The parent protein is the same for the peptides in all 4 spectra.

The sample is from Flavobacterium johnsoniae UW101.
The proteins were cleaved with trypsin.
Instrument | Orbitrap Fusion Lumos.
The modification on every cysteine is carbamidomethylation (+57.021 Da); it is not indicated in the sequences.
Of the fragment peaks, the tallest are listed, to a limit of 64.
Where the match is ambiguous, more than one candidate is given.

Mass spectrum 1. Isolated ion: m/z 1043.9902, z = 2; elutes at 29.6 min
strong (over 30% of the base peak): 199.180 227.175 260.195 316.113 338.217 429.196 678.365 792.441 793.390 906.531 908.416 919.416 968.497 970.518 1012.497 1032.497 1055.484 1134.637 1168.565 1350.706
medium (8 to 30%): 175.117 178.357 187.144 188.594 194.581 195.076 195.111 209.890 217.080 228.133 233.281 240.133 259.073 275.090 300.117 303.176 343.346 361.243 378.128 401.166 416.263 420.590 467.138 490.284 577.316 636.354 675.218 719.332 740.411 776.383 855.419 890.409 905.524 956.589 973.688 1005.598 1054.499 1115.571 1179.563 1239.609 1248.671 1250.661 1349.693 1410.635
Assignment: KVQM(+15.99)TDEAIFN(+0.98)DTSETIK (99%)
Assignments: 217.080 internal TD | 228.133 internal VQ | 260.195 y2+ | 316.113 internal DEA | 338.217 b3-H2O+ | 361.243 y3+ | 378.128 internal FN(+0.98)D | 429.196 internal DEAI | 490.284 y4+ | 577.316 y5+ | 678.365 y6+ | 719.332 b6+ | 793.390 y7+ | 855.419 b8-CH4SO+ | 890.409 y8-H2O+ | 908.416 y8+ | 919.416 b8+ | 968.497 b9-CH4SO+ | 1032.497 b9+ | 1055.484 y9+ | 1115.571 b10-CH4SO+ | 1168.565 y10+ | 1179.563 b10+ | 1239.609 y11+

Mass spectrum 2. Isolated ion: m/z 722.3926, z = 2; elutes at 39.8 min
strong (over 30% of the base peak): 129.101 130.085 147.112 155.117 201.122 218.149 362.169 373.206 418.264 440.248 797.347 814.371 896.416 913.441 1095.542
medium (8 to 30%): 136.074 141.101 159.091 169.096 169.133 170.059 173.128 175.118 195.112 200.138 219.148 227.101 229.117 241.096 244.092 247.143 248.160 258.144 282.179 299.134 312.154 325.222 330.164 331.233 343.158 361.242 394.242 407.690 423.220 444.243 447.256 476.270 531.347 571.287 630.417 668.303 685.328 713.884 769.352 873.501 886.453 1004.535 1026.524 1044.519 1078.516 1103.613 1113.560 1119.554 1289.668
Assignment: (+26.02)-KGLDMNEVLSLAK (90%)
Assignments: 129.101 y1-H2O+ | 130.085 y1-NH3+ | 147.112 y1+ | 155.117 b1+ | 195.112 b2-NH3+ | 200.138 y2-H2O+ | 201.122 y2-NH3+ | 218.149 y2+ | 229.117 internal LD | 244.092 internal NE | 325.222 b3+ | 331.233 y3+ | 343.158 internal NEV | 407.690 b7++ | 418.264 y4+ | 423.220 b4-NH3+ | 440.248 b4+ | 531.347 y5+ | 571.287 b5+ | 630.417 y6+ | 668.303 b6-NH3+ | 685.328 b6+ | 713.884 p-NH3++ | 797.347 b7-NH3+ | 814.371 b7+ | 873.501 y8+ | 896.416 b8-NH3+ | 913.441 b8+ | 1004.535 y9+ | 1026.524 b9+ | 1095.542 b10-H2O+ | 1113.560 b10+ | 1289.668 y12+

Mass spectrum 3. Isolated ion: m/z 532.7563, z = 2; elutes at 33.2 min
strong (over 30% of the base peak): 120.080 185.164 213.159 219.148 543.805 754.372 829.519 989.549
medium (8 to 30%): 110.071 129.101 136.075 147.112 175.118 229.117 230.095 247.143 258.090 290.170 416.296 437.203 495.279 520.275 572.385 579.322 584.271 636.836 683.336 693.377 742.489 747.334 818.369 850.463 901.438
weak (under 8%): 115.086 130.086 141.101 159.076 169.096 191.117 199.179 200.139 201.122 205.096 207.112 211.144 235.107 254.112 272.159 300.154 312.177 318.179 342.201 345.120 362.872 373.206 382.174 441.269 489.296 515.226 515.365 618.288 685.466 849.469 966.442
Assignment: VFAYFM(+15.99)E(+14.02)K (90%)
Assignments: 120.080 immonium F | 129.101 y1-H2O+ | 130.086 y1-NH3+ | 136.075 immonium Y | 147.112 y1+ | 219.148 a2+ | 247.143 b2+ | 272.159 y2-H2O+ | 290.170 y2+ | 318.179 b3+ | 373.206 y3-CH4SO+ | 382.174 internal FAY | 437.203 y3+ | 520.275 y4-CH4SO+ | 584.271 y4+ | 683.336 y5-CH4SO+ | 747.334 y5+ | 754.372 y6-CH4SO+ | 818.369 y6+ | 901.438 y7-CH4SO+

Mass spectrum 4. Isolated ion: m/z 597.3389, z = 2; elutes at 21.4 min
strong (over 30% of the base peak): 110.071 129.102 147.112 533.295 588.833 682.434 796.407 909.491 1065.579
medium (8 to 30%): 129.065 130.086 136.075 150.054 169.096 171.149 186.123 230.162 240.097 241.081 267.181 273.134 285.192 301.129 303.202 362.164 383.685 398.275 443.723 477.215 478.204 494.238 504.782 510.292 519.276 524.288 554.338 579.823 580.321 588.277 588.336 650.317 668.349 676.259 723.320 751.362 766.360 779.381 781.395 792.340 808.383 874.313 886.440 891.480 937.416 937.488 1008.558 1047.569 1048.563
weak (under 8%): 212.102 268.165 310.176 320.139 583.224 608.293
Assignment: KGVLQRW(+15.99)YK (90%)
Assignments: 129.102 y1-H2O+ | 130.086 y1-NH3+ | 136.075 immonium Y | 147.112 y1+ | 169.096 b2-NH3+ | 186.123 b2+ | 267.181 b3-H2O+ | 268.165 b3-NH3+ | 285.192 b3+ | 310.176 y2+ | 398.275 b4+ | 494.238 y3-H2O+ | 504.782 y7++ | 524.288 b8++ | 533.295 y8++ | 588.336 p-H2O++ | 588.833 p-NH3++ | 668.349 y4+ | 682.434 b6+ | 779.381 y5-NH3+ | 796.407 y5+ | 909.491 y6+ | 1008.558 y7+ | 1047.569 b8+ | 1048.563 y8-NH3+ | 1065.579 y8+

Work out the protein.
Glu/Leu/Phe/Val dehydrogenase, C terminal (Fjoh_0457, A5FMS4).

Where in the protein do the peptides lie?
KGLDMNEVLSLAK (48-60), KGVLQRWYK (90-98), VFAYFMEK (354-361), KVQMTDEAIFNDTSETIK (362-379).

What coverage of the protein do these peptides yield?
Together they cover 48 out of 408 residues (12%).